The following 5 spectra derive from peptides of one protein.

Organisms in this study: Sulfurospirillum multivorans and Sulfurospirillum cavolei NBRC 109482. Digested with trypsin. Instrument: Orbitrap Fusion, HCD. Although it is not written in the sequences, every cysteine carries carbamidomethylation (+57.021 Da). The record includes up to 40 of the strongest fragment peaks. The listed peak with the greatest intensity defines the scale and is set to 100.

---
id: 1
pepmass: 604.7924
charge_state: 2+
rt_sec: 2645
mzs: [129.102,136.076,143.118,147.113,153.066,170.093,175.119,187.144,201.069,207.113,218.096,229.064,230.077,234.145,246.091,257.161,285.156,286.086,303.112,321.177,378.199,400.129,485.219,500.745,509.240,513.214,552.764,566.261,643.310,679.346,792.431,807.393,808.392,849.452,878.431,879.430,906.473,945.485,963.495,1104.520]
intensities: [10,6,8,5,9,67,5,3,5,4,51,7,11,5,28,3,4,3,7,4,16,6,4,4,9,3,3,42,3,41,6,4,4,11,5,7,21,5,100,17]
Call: NMGGGILGMGSSK 99%
Fragment ions: 129.102: y1-H2O, 147.113: y1, 218.096: a2, 229.064: b2-NH3, 234.145: y2, 246.091: b2, 285.156: internal GGGI, 286.086: b3-NH3, 303.112: b3, 321.177: y3, 378.199: y4, 400.129: b5-NH3, 509.240: y5, 513.214: b6-NH3, 566.261: y6, 679.346: y7, 792.431: y8, 849.452: y9, 906.473: y10, 945.485: y11-H2O, 963.495: y11

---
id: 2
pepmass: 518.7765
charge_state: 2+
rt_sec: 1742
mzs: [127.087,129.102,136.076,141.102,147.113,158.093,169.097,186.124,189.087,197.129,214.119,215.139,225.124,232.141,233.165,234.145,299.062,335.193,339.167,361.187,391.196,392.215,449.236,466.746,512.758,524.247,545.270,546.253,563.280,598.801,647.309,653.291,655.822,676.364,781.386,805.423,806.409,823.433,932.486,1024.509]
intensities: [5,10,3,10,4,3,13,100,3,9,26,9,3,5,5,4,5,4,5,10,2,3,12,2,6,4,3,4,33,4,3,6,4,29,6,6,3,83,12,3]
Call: NVFLNGGTSK 99%
Fragment ions: 129.102: y1-H2O, 147.113: y1, 186.124: a2, 189.087: internal TS, 214.119: b2, 225.124: y5 2+, 234.145: y2, 335.193: y3, 361.187: b3, 392.215: y4, 449.236: y5, 545.270: y6-H2O, 546.253: y6-NH3, 563.280: y6, 676.364: y7, 805.423: y8-H2O, 806.409: y8-NH3, 823.433: y8
Probable second peptide in the scan: ELNATSGVKEYEGR, charge 3, m/z 518.26; its peaks: 232.141: y2, 524.247: y4, 653.291: y5, 781.386: y6, 1024.509: y9

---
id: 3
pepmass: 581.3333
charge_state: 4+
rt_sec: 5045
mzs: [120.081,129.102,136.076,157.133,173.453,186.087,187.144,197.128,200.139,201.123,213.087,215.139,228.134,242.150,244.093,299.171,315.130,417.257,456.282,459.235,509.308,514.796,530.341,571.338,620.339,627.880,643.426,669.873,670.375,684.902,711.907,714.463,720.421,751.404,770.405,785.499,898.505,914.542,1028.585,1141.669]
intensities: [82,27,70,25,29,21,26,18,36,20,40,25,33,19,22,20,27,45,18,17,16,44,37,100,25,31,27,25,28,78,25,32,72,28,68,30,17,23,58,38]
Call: LTAGLAGADLANIINEAALLGGRK 99%
Fragment ions: 129.102: y1-H2O, 186.087: internal AN, 187.144: a2, 197.128: b2-H2O, 200.139: internal NI-CO, 215.139: b2, 228.134: internal NI, 242.150: internal AGL, 244.093: internal NE, 299.171: internal LAN, 315.130: internal NEA, 417.257: y4, 456.282: b5, 509.308: b6-H2O, 514.796: y10 2+, 530.341: y5, 571.338: y11 2+, 627.880: y12 2+, 643.426: y6, 684.902: y13 2+, 711.907: y14-NH3 2+, 714.463: y7, 720.421: y14 2+, 770.405: b9, 785.499: y8, 898.505: y18 2+, 914.542: y9, 1028.585: y10, 1141.669: y11

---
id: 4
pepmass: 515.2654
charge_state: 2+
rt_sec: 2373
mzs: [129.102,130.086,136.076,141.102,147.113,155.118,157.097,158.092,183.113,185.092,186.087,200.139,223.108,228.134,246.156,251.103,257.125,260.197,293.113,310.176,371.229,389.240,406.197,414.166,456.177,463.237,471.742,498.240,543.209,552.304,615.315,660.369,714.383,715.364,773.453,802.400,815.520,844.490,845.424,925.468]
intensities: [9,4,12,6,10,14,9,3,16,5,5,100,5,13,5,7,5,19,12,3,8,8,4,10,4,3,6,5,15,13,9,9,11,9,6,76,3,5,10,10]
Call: NISYYELK 99%
Fragment ions: 129.102: y1-H2O, 130.086: y1-NH3, 136.076: immonium Y, 147.113: y1, 200.139: a2, 223.108: internal SY-CO, 228.134: b2, 251.103: internal SY, 260.197: y2, 293.113: internal YE, 371.229: y3-H2O, 389.240: y3, 406.197: internal YEL, 414.166: internal SYY, 456.177: internal YYE, 543.209: internal SYYE, 552.304: y4, 715.364: y5, 802.400: y6
Probable second peptide in the scan: NAAISVLDAR, charge 2, m/z 515.29; its peaks: 186.087: b2, 246.156: y2, 257.125: b3, 660.369: y6, 773.453: y7, 844.490: y8

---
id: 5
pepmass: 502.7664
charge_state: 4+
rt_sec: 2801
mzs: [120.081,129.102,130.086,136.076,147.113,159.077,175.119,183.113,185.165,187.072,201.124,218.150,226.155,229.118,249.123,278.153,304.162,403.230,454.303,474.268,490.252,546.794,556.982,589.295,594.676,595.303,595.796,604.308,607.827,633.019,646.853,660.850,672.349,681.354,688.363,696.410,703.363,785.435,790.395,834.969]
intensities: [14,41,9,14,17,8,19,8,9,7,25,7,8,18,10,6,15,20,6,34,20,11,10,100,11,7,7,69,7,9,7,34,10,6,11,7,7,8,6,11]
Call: KNKDHVEQIDLVDAVER 99%
Fragment ions: 159.077: internal DA-CO, 175.119: y1, 187.072: internal DA, 201.124: internal VE-CO, 229.118: internal VE, 304.162: y2, 403.230: y3, 474.268: y4, 490.252: b8 2+, 546.794: b9 2+, 589.295: y5, 595.303: b10-H2O 2+, 595.796: b10-NH3 2+, 604.308: b10 2+, 660.850: b11 2+, 688.363: y6

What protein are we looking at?
ATP-dependent zinc metalloprotease FtsH (ftsH, A0AA86DYV8, Sulfurospirillum multivorans).

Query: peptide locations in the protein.
NISYYELK (61-68), NMGGGILGMGSSK (158-170), LTAGLAGADLANIINEAALLGGRK (385-408), KNKDHVEQIDLVDAVER (408-424), NVFLNGGTSK (555-564).

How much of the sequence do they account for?
Residue count: 71 covered of 655 total (11%).